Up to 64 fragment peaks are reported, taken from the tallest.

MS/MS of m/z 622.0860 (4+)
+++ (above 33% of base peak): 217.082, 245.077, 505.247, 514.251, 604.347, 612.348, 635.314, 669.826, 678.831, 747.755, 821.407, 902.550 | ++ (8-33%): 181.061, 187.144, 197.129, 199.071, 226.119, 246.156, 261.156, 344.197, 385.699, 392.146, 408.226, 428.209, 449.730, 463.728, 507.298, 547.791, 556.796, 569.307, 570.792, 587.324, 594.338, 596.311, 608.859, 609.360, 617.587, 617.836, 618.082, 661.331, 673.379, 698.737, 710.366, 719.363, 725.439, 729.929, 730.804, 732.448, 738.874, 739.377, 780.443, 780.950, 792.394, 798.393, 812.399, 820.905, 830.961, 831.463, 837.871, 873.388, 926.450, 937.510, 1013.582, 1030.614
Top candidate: DEFIRHGATIESVQGLKPVFNK (99%)
Modifications: none | Molecular formula: C112H177N31O33 | Calculated monoisotopic mass: 2484.3125 Da | Share of listed intensity explained: 72% | From protein: Acetyl-CoA acetyltransferase (CCNA_00544, A0A0H3C5Q0) | Neutral mass: 2484.315 Da | Residues the ladder does not order: D1-E2, I4-R5, N21-K22
Fragment matches:
| m/z | ion |
|---|---|
| 197.13 | internal PV |
| 217.08 | a2 |
| 245.08 | b2 |
| 261.16 | y2 |
| 344.20 | internal PVF |
| 392.15 | b3 |
| 408.23 | y3 |
| 428.21 | b7++ |
| 463.73 | b8++ |
| 505.25 | b9-H2O++ |
| 507.30 | y4 |
| 514.25 | b9++ |
| 570.79 | b10++ |
| 587.32 | y5-NH3 |
| 604.35 | y5 |
| 608.86 | y11++ |
| 609.36 | y11++ iso1 |
| 617.59 | precursor-H2O++++ |
| 617.84 | precursor-NH3++++ |
| 618.08 | precursor-NH3++++ iso1 |
| 635.31 | b11++ |
| 661.33 | b5 |
| 669.83 | b12-H2O++ |
| 673.38 | y12++ |
| 678.83 | b12++ |
| 698.74 | y19+++ |
| 719.36 | b13-H2O++ |
| 729.93 | y13++ |
| 732.45 | y6 |
| 747.76 | y20+++ |
| 780.44 | y14++ |
| 780.95 | y14++ iso1 |
| 792.39 | b14++ |
| 798.39 | b6 |
| 812.40 | b15-NH3++ |
| 820.91 | b15++ |
| 821.41 | b15++ iso1 |
| 902.55 | y8 |
| 926.45 | b8 |
| 1013.58 | y9-NH3 |
| 1030.61 | y9 |

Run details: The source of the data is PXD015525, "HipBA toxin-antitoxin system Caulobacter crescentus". Sampled organism(s): Caulobacter vibrioides NA1000. The study examines three hipBA toxin-antitoxin modules in Caulobacter crescentus and their role in antibiotic persistence and phosphorylation of aminoacyl-tRNA synthetases. These runs are an initial phosphoproteome of unstressed wild-type NA1000 in exponential growth, analysed as strong cation exchange fractions enriched for phosphopeptides. Recorded for this sample: strain: NA1000; material: cells; genotype: wild type; time: exponential phase; medium: PYE; extract: SCX fraction, IMAC phosphopeptide enrichment. Protein cleavage by trypsin. Run on Q Exactive, fragmented with HCD.